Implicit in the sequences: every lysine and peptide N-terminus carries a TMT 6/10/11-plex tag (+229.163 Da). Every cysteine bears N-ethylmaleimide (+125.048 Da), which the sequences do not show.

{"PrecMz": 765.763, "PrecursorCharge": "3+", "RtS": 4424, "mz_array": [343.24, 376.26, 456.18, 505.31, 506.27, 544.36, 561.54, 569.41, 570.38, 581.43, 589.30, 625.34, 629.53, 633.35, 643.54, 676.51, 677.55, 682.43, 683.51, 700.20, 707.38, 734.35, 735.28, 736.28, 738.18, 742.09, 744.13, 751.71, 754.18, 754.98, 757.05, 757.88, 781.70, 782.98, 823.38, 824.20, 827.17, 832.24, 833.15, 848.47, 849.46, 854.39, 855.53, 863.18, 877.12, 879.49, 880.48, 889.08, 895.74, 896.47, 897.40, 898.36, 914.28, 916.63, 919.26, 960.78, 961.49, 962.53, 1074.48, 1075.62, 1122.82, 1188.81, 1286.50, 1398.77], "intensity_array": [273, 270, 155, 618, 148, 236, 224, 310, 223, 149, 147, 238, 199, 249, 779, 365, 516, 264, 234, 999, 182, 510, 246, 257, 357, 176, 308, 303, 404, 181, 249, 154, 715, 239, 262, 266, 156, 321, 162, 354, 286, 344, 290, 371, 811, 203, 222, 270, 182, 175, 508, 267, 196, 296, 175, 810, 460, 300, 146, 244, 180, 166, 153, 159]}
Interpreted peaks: {"343.24": "b1", "376.26": "y1", "505.31": "y2", "506.27": "y2 M+1", "625.34": "b4", "633.35": "y3", "643.54": "b10^2", "700.20": "b11^2", "734.35": "y4", "735.28": "y4 M+1", "781.70": "b12^2", "823.38": "b6", "832.24": "b13^2", "879.49": "y5-18", "880.48": "y5-17", "896.47": "b14^2", "897.40": "y5", "898.36": "y5 M+1", "960.78": "b15^2", "1398.77": "b11"}
Candidate sequences:
  LPGQPTIEGYLYTQEK - 99%
Calculated mass: 2294.2564 Da
Share of listed intensity explained: 41%
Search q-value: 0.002
Source protein: Oligophrenin-1 (Ophn1, Q99J31)
Residues whose order the peaks leave open: P2-Q4, P5-T6, I7-Y10

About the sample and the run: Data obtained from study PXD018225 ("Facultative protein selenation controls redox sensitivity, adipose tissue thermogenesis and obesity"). In terms of species, the sample is from Mus musculus. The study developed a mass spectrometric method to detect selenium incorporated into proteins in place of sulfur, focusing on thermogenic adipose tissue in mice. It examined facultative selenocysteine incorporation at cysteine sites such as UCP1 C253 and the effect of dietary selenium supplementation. Digestion: trypsin. Setup: LTQ Orbitrap Velos, CID. Fragment m/z values are accurate only to about 0.5.